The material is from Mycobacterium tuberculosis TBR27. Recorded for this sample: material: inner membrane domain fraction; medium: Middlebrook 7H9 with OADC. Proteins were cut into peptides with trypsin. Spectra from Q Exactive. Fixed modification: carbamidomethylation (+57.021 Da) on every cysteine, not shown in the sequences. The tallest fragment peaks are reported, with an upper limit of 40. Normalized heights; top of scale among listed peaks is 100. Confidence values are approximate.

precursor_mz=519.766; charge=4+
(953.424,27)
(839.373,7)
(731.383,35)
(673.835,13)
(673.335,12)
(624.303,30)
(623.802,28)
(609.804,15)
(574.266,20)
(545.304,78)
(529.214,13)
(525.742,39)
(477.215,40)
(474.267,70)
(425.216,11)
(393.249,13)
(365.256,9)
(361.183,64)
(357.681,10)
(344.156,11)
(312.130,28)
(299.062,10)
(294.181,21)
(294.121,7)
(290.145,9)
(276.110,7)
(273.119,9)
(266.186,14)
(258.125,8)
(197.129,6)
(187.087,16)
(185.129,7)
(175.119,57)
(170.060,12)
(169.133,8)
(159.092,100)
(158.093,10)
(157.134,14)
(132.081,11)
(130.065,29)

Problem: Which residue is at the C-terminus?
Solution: Arginine, i.e. R.

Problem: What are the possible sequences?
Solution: SSHIGYGHNPPVVWAIADR
Posterior probability: 0.99

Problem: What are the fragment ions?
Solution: 175.12 y1; 290.15 y2; 361.18 y3; 474.27 y4; 545.30 y5; 731.38 y6; 312.13 b3; 425.22 b4; 839.37 b8; 953.42 b9; 477.22 b9++; 525.74 b10++; 574.27 b11++; 623.80 b12++; 673.34 b13++; 158.09 y1-NH3; 273.12 y2-NH3; 344.16 y3-NH3; 357.68 y6-NH3++; 294.12 b3-H2O; 157.13 int AI-CO; 169.13 int PV-CO; 185.13 int AI; 197.13 int PV; 258.13 int WA; 294.18 int PPV; 393.25 int PPVV; 159.09 Imm-W; 624.30 b12++ isotope; 673.84 b13++ isotope

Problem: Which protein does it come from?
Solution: Alpha/beta hydrolase (A4S10_01271, A0A045JX18), residues 218 to 236.

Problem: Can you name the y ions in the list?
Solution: y1, y2, y3, y4, y5 and y6.